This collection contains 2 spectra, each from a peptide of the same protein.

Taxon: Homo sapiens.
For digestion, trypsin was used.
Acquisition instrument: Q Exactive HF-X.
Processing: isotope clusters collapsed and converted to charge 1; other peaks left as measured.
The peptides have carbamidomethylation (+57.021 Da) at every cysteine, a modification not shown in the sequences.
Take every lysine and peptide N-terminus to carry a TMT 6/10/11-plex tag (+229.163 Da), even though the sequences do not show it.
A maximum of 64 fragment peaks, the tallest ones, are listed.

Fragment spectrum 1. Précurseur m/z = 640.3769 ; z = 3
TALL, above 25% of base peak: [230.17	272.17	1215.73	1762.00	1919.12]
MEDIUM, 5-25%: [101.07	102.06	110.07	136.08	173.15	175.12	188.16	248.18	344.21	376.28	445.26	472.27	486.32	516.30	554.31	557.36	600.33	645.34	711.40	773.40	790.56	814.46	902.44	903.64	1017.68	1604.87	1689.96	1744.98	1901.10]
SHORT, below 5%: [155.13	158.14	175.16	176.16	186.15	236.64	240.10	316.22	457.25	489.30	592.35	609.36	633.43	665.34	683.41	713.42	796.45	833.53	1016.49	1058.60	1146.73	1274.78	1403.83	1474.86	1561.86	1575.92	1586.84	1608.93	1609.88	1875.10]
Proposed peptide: NTAEQENLGKK (0.99)
Fragment assignments:
ion	m/z
y1	376.28
y3	790.56
y4	903.64
y5	1017.68
y6	1146.73
y7	1274.78
y8	1403.83
y9	1474.86
y10	1575.92
b1	344.21
b2	445.26
b3	516.30
b4	645.34
b5	773.40
b6	902.44
b7	1016.49
a1	316.22
parent	1919.12
imm(Q)	101.07
imm(E)	102.06
cleaved tag	230.17

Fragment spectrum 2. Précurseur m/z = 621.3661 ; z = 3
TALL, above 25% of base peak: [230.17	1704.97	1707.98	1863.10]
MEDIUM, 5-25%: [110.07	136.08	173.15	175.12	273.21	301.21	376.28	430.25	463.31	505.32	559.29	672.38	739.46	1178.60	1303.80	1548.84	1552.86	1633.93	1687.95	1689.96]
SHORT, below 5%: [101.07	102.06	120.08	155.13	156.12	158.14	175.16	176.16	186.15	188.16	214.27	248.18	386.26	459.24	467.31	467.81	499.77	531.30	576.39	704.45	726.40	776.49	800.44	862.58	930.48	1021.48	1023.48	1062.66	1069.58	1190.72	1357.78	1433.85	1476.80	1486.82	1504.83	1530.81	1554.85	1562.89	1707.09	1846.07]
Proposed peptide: AEELQEAKEK (0.99)
Fragment assignments:
ion	m/z
y1	376.28
y2	505.32
y3	862.58
y4(2+)	467.31
y5	1062.66
y6	1190.72
y7	1303.80
b1	301.21
b2	430.25
b3	559.29
b4	672.38
b5	800.44
b8	1357.78
b9	1486.82
a1	273.21
a3	531.30
imm(Q)	101.07
imm(E)	102.06
cleaved tag	230.17
y4(2+) 13C	467.81

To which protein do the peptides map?
Intraflagellar transport protein 81 homolog (IFT81, Q8WYA0).

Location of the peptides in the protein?
AEELQEAKEK (359-368), NTAEQENLGKK (607-617).

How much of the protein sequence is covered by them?
Sequence coverage is 3% (21 of 676 residues).